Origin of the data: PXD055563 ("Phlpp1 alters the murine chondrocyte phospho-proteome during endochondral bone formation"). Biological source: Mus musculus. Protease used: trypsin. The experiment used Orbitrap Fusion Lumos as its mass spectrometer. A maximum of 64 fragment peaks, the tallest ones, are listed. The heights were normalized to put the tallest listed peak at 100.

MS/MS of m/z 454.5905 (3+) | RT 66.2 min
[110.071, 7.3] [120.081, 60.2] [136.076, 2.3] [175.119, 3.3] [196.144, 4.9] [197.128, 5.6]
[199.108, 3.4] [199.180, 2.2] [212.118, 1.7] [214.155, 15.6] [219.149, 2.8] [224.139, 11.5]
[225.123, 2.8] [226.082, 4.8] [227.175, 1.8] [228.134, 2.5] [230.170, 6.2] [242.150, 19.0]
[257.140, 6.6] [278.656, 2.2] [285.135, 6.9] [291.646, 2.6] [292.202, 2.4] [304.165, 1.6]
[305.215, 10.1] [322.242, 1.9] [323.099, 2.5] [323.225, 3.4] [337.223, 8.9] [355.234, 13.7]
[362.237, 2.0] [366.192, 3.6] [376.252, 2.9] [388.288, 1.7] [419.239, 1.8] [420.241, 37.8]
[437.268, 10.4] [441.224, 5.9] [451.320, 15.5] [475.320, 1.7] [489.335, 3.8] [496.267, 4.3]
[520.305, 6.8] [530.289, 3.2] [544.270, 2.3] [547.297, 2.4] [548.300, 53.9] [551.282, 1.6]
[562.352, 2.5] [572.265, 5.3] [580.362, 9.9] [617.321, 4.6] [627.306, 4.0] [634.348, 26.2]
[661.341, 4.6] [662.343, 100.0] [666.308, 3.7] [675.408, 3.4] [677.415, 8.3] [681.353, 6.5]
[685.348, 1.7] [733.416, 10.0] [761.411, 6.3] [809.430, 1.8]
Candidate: HFVGMLPEK[+304.2071]
Confidence: strong, 90%
Formula: C57[13C]7H101N13[15N]2O15S
Explained intensity: 25%
Cleavages seen: 6 of 8
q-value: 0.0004
Source protein: Destrin (Dstn, Q9R0P5)
Residues: 70-78
Species: Mus musculus
Peak annotations: 451.320 (y1); 580.362 (y2); 677.415 (y3); 285.135 (b2); 441.224 (b4); 572.265 (b5); 685.348 (b6); 562.352 (y2-H2O); 366.192 (b3-H2O); 257.140 (a2); 544.270 (a5); 304.165 (internal FVG); 110.071 (H immonium); 120.081 (F immonium); 305.215 (cleaved tag)